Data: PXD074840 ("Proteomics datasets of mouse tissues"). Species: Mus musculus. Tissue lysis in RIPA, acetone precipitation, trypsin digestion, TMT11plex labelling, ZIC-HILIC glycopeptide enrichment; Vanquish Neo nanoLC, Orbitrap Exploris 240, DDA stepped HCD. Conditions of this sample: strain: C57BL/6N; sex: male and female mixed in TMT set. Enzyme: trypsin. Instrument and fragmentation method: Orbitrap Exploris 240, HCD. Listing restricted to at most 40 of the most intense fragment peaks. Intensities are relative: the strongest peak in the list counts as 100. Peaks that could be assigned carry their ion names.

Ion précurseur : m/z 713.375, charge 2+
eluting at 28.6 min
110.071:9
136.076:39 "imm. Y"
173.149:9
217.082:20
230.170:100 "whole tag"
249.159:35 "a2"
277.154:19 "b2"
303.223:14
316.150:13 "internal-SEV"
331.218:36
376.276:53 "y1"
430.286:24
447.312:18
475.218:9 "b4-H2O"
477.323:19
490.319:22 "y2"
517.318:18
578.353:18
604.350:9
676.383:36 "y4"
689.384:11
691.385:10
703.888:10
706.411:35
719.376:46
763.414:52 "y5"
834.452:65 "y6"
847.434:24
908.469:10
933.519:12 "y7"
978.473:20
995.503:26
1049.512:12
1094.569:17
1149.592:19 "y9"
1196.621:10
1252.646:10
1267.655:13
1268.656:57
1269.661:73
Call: YLSEVASGENK[+229.1629]
Match confidence: very strong
Modifications: a TMT 6/10/11-plex tag on K11 | Monoisotopic mass: 1424.7350 Da | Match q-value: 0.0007 | Protein match: 14-3-3 protein beta/alpha (Ywhab, Q9CQV8) | Taxon: Mus musculus | Order taken from the database: Y1-L2, S3-E4, G8-E9